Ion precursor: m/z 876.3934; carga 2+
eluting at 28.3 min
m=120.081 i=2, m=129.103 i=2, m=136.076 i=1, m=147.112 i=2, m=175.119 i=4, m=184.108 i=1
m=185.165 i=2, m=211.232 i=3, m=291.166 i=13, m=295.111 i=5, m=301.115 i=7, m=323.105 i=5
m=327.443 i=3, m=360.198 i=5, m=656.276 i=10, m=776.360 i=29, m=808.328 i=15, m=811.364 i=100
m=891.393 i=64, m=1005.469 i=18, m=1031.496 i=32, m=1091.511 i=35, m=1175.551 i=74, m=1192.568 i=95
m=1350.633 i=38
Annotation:
- 175.119: y1
- 360.198: y3
- 776.360: y6
- 891.393: y7
- 1091.511: y9
- 1192.568: y10
- 1350.633: y12
- 301.115: b3
- 1175.551: y10-NH3
Peptide matches:
* ANDTSATSIDEWTGQR (0.99)
Modified residues: none; Elemental formula: C71H110N22O30; Calculated mass: 1750.7758 Da; Error: -2.0 ppm; Share of listed intensity explained: 62%; Protein match: MIP18 family-like domain-containing protein (CHLRE_01g045902v5, A0A2K3E7Q4); Residues: 467-482; Observed mass: 1750.772 Da; Residues the ladder does not order: A1-D3, S5-A6, S8-I9, E11-T13, G14-Q15

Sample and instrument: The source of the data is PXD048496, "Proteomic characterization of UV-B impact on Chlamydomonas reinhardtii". Source organism: Chlamydomonas reinhardtii. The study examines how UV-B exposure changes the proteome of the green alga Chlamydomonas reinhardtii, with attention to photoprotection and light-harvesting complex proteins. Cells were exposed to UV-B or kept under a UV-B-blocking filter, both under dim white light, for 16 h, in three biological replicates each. Conditions of this sample: material: cells, membrane-enriched pellet; treatment: control (UV-B blocked); time: 16 h; medium: High Salt Medium. Digestion of the proteins employed trypsin. Analysis was carried out on Q Exactive HF.